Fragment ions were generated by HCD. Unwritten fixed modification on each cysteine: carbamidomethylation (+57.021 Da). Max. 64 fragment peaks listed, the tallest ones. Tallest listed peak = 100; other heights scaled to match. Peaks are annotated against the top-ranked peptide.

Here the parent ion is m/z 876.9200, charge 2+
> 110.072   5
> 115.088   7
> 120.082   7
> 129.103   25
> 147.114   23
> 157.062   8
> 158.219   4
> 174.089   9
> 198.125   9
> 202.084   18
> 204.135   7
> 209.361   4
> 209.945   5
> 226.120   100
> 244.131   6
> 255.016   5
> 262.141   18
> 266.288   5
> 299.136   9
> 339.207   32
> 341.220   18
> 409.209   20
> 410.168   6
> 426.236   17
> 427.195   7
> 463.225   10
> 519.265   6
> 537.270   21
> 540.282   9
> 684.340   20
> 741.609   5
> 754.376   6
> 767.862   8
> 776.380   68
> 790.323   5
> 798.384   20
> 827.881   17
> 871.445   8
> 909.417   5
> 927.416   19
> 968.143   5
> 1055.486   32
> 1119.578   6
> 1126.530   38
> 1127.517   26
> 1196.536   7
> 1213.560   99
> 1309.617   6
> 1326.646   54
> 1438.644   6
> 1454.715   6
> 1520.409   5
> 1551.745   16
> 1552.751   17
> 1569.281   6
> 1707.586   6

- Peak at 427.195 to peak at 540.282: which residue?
  A difference of 113.087 is observed; it matches leucine or isoleucine (L/I), residue mass 113.084.

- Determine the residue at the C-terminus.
  Residue: lysine (K).

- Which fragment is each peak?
  226.120 = int(PQ), 1213.560 = y10, 776.380 = y13++, 1326.646 = y11, 1126.530 = y9, 1055.486 = y8, 339.207 = int(PQL), 129.103 = y1-H2O, 147.114 = y1, 537.270 = y4, 798.384 = y6, 409.209 = y3, 684.340 = y5, 927.416 = y7, 202.084 = b2, 262.141 = y2, 426.236 = int(SPQL), 1552.751 = y13 iso1, 1551.745 = y13, 299.136 = b3, 540.282 = b5, 174.089 = a2, 198.125 = int(PQ-CO), 767.862 = y13-NH3++, 427.195 = b4, 1196.536 = y10-NH3, 120.082 = immonium F, 519.265 = y4-H2O, 410.168 = b4-NH3, 1309.617 = y11-NH3, 1454.715 = y12, 244.131 = y2-H2O, 909.417 = y7-H2O

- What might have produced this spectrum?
  NSPQLSAQENFQFDK
Match probability: 99%

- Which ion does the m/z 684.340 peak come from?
  It is y5 at m/z 684.340: the last 5 residues (FQFDK), charge 1+.

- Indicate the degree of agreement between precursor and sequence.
  Calc. m/z 876.9130, error +8.0 ppm.

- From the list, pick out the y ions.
  y1, y2, y3, y4, y5, y6, y7, y8, y9, y10, y11, y12 and y13.